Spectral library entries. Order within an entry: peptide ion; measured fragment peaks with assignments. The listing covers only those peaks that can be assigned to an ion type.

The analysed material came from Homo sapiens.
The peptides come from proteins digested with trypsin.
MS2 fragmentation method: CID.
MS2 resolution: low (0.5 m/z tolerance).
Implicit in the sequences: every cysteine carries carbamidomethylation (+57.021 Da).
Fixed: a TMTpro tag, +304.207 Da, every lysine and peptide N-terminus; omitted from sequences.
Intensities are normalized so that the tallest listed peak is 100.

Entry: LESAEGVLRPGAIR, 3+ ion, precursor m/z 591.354
[470.0,100] [y9 2+] [513.4,32] [y5] [585.7,57] [precursor-H2O 3+]
[630.4,13] [b9 2+] [705.5,18] [b4] [743.0,33] [b12 2+]
[799.8,68] [b13 2+] [834.6,29] [b5] [891.5,13] [b6]
Reliability: almost certain

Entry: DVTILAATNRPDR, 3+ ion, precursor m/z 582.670
[175.1,7] [y1] [387.3,6] [y3] [420.4,7] [b1]
[423.9,9] [b5 2+] [576.9,10] [precursor-H2O 3+] [664.1,26] [y12 2+]
[680.6,16] [b10 2+] [733.5,23] [b4] [786.7,100] [b12 2+]
Reliability: almost certain

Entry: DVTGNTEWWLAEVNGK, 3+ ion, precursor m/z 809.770
[451.4,18] [y1] [452.4,4] [y1 iso1] [508.4,52] [y2]
[509.4,15] [y2 iso1] [604.4,23] [b8 2+ or y3-H2O] [605.4,29] [y3-NH3]
[606.3,7] [y3-NH3 iso1] [622.5,76] [y3] [623.4,20] [y3 iso1]
[660.4,22] [b4-NH3] [697.6,56] [b9 2+] [721.5,23] [y4]
[722.5,7] [y4 iso1] [753.9,42] [b10 2+] [789.5,45] [b11 2+]
[833.5,7] [y5-NH3] [850.5,11] [y5] [851.5,7] [y5 iso1]
[854.2,83] [b12 2+] [903.7,100] [b13 2+] [921.6,9] [y6]
[922.6,7] [y6 iso1] [989.3,36] [b15 2+] [1021.6,15] [b7]
[1022.6,9] [b7 iso1] [1207.7,17] [b8] [1208.7,14] [b8 iso1]
[1393.8,11] [b9] [1394.8,8] [b9 iso1] [1506.9,4] [b10]
Reliability: almost certain

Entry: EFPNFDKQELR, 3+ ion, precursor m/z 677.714
[271.3,5] [y2-NH3] [288.2,21] [y2] [434.4,14] [b1]
[489.5,100] [y5 2+] [581.4,14] [b2] [660.5,7] [b3-H2O]
[726.4,28] [y9 2+] [744.4,19] [b7 2+] [799.7,29] [y10 2+]
[872.8,87] [b9 2+] [977.8,5] [y5] [1054.7,30] [b6]
[1055.6,11] [b6 iso1]
Reliability: almost certain

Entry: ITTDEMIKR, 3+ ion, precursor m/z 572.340
[426.4,28] [y4 2+] [491.0,100] [y5 2+] [566.3,28] [precursor-H2O 3+]
[649.6,19] [y8 2+] [735.6,46] [b4] [736.7,8] [b4 iso1]
[771.2,22] [b8 2+]
Reliability: highly likely